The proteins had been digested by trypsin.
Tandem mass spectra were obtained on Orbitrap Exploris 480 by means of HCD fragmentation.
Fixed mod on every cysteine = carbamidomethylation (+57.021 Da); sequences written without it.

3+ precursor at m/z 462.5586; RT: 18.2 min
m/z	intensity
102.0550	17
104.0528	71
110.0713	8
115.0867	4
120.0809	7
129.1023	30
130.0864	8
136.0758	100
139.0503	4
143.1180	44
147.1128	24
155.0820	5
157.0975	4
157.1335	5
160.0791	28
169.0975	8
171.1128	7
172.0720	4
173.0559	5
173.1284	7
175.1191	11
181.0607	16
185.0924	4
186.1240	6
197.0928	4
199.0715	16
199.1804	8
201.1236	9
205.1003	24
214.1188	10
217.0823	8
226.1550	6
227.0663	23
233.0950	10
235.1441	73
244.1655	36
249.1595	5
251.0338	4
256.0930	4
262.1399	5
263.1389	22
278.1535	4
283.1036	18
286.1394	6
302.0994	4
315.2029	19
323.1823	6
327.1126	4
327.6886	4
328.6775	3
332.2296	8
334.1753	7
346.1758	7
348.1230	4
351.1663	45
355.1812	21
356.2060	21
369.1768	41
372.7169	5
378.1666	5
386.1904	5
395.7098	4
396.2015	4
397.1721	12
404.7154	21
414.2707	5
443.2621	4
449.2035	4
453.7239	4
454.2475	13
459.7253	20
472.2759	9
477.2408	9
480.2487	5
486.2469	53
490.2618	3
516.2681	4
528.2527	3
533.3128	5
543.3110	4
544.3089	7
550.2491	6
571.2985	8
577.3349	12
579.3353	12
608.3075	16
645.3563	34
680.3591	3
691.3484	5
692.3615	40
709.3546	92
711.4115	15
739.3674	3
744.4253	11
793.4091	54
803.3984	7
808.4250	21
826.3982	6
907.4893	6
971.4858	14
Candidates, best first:
* EDGIYVTM(+15.99)EGKK - secure
Mods: oxidation on M8 | Elemental formula: C59H96N14O22S | Calculated monoisotopic mass: 1384.6544 Da | Precursor error: -0.3 ppm | Residues the ladder does not order: E1-D2, M8-E9, G10-K11
Assigned peaks:
m/z 147.11: y1
m/z 332.23: y3
m/z 608.31: y5
m/z 709.35: y6
m/z 355.18: y6 2+
m/z 808.43: y7
m/z 404.72: y7 2+
m/z 971.49: y8
m/z 486.25: y8 2+
m/z 571.30: y10 2+
m/z 302.10: b3
m/z 129.10: y1-H2O
m/z 130.09: y1-NH3
m/z 315.20: y3-NH3
m/z 443.26: y4-H2O
m/z 544.31: y5-CH4SO
m/z 645.36: y6-CH4SO
m/z 691.35: y6-H2O
m/z 323.18: y6-CH4SO 2+
m/z 346.18: y6-H2O 2+
m/z 744.43: y7-CH4SO
m/z 372.72: y7-CH4SO 2+
m/z 395.71: y7-H2O 2+
m/z 396.20: y7-NH3 2+
m/z 907.49: y8-CH4SO
m/z 454.25: y8-CH4SO 2+
m/z 477.24: y8-H2O 2+
m/z 227.07: b2-H2O
m/z 397.17: b4-H2O
m/z 102.06: a1
m/z 217.08: a2
m/z 286.14: int DGI
m/z 334.18: int GIY
m/z 449.20: int DGIY
m/z 104.05: Imm-M
m/z 136.08: Imm-Y
Likely also present: MTDYVAPK, 2+, precursor 462.73. Ions: b2 233.10, y2 244.17, b3 348.12, y4 414.27, y5 577.33, y6 692.36, y7 793.41